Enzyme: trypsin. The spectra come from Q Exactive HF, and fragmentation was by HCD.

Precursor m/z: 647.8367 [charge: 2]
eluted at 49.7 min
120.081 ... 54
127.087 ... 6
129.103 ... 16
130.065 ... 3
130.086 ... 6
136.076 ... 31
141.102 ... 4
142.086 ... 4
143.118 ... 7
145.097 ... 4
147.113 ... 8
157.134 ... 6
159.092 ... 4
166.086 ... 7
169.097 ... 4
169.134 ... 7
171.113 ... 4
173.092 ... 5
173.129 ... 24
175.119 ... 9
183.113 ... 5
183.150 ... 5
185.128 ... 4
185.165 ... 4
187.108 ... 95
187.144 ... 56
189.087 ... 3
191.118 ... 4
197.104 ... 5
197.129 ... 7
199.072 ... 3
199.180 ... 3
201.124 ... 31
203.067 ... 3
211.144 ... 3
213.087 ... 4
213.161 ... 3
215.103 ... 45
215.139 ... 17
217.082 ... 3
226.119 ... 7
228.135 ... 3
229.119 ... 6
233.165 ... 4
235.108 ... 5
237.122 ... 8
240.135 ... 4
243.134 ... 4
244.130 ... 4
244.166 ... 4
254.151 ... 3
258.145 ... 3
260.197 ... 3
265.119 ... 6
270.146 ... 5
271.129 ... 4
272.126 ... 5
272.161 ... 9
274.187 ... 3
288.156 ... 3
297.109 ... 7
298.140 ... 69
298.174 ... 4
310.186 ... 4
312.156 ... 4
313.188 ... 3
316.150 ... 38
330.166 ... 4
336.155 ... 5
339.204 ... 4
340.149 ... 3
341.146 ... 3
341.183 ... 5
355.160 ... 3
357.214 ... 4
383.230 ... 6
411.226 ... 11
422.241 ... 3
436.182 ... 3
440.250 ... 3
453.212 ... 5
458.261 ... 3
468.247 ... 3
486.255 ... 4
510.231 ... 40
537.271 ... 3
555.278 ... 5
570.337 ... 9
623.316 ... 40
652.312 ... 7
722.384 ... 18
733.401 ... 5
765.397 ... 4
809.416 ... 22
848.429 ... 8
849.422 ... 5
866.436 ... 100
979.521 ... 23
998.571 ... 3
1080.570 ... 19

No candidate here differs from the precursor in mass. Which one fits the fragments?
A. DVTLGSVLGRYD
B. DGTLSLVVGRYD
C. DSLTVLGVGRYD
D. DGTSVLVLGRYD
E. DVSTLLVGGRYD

DVTLGSVLGRYD (A). b and y ions matched: 13 for A, 5 for B, 7 for C, 6 for D and 6 for E.

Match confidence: firm
Peak identities: y_2+ 297.109 | y_3+ 453.212 | y_4+ 510.231 | y_5+ 623.316 | y_6+ 722.384 | y_7+ 809.416 | y_8+ 866.436 | y_9+ 979.521 | y_10+ 1080.570 | b_2+ 215.103 | b_3+ 316.150 | b_5+ 486.255 | b_10+ 998.571 | y_3-NH3+ 436.182 | y_8-H2O+ 848.429 | b_3-H2O+ 298.140 | b_4-H2O+ 411.226 | b_5-H2O+ 468.247 | b_6-H2O+ 555.278 | a_2+ 187.108 | a_3+ 288.156 | a_5+ 458.261 | int(LG-CO) 143.118 | int(LG) 171.113 | int(VT-CO) 173.129 | int(VT-H2O) 183.113 | int(VL-CO) 185.165 | int(TL-CO) 187.144 | int(TL-H2O) 197.129 | int(VT) 201.124 | int(VL) 213.161 | int(TL) 215.139 | int(GSV-H2O) 226.119 | int(LGS-H2O) 240.135 | int(GSV) 244.130 | int(TLG-H2O) 254.151 | int(LGS) 258.145 | int(TLG) 272.161 | int(LGSV) 357.214 | immonium Y 136.076